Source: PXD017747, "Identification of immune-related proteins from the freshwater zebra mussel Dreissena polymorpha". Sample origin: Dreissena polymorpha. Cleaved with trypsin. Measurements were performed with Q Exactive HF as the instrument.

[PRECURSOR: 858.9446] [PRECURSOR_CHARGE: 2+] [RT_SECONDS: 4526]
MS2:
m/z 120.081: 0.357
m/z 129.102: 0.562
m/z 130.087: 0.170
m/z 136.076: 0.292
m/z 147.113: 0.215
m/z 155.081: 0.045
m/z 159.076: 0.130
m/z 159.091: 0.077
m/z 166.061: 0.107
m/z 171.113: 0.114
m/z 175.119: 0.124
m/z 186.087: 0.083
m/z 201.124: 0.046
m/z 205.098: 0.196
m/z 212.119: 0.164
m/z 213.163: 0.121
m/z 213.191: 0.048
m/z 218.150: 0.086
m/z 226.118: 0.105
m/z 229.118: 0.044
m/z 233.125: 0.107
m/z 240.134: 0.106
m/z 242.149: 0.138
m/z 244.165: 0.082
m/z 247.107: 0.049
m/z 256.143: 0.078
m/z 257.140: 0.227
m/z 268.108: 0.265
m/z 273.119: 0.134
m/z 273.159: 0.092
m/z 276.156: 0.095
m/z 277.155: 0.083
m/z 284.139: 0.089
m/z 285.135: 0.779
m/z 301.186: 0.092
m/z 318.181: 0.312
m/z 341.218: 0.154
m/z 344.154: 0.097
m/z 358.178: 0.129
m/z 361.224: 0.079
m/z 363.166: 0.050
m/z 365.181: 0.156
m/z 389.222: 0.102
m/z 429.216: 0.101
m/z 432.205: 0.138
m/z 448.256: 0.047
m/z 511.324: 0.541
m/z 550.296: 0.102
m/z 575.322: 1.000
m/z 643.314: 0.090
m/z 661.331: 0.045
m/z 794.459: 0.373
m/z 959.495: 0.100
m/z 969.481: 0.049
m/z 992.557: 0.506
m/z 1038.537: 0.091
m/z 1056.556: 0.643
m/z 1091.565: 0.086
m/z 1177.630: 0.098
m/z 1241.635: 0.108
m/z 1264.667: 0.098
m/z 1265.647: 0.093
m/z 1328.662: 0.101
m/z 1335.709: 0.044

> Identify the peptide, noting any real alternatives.
FGIASGQPTPWPLM(ox)AK
Match confidence: 0.99

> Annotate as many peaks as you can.
147.113 y1, 218.150 y2, 365.181 y3, 575.322 y5, 959.495 y8, 1056.556 y9, 1241.635 y11, 1328.662 y12, 205.098 b2, 318.181 b3, 389.222 b4, 661.331 b7, 129.102 y1-H2O, 130.087 y1-NH3, 201.124 y2-NH3, 301.186 y3-CH4SO, 511.324 y5-CH4SO, 794.459 y7-CH4SO, 992.557 y9-CH4SO, 1038.537 y9-H2O, 1177.630 y11-CH4SO, 1264.667 y12-CH4SO, 1335.709 y13-CH4SO, 643.314 b7-H2O, 361.224 a4, 242.149 internal-GIA, 273.119 internal-SGQ, 344.154 internal-ASGQ, 358.178 internal-PLM(ox), 429.216 internal-PLM(ox)A, 120.081 imm(F), 159.091 imm(W)